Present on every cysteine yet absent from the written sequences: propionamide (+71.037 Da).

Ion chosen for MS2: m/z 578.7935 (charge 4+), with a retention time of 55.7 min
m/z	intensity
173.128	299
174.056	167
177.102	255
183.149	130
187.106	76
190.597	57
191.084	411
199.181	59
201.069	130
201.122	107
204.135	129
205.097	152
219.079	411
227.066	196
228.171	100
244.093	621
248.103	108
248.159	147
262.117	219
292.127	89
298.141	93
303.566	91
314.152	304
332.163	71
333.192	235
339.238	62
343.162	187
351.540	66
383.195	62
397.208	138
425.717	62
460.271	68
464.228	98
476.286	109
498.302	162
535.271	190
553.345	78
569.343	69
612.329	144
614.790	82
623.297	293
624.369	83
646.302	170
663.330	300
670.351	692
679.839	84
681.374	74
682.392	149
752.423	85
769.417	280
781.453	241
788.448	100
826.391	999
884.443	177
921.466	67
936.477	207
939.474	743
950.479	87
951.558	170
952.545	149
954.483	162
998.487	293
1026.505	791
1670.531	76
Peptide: DQVKPIADSLGW[Trp->Kynurenin]NDVGDHLTK
Conf.: fairly confident
Mods: oxidation to kynurenine on W12; Theoretical neutral mass: 2311.1444 Da; Precursor mass error: +0.2 ppm; Share of listed intensity explained: 38%; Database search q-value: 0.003; Protein: Glutamyl aminopeptidase (ENPEP, Q32LQ0); Location: 723-743; Species: Bos taurus; Neutral mass: 2311.145 Da; Order not shown by the fragments: D1-Q2, P5-A7, D8-S9, G11-W12, G16-D17, H18-L19, T20-K21
Peak assignments:
227.066 b2-NH3+
244.093 b2+
248.159 y2+
339.238 internal-KPI
343.162 b3+
397.208 internal-PIAD
425.717 b8-NH3++
498.302 y4+
614.790 y11-NH3++
623.297 y11++
670.351 y6+
679.839 y12++
752.423 b7+
769.417 y7+
884.443 y8+
921.466 y17++
936.477 b9-H2O+
954.483 b9+
998.487 y9+
1026.505 y19-NH3++

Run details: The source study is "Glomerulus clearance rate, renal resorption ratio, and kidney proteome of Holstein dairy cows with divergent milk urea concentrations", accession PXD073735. The sample analysed here came from Bos taurus. Conditions of this sample: strain: German Holstein; material: kidney cortex and medulla; medium: total mixed ration, 15% crude protein. Protease: trypsin. Tandem mass spectra were obtained on Q Exactive HF.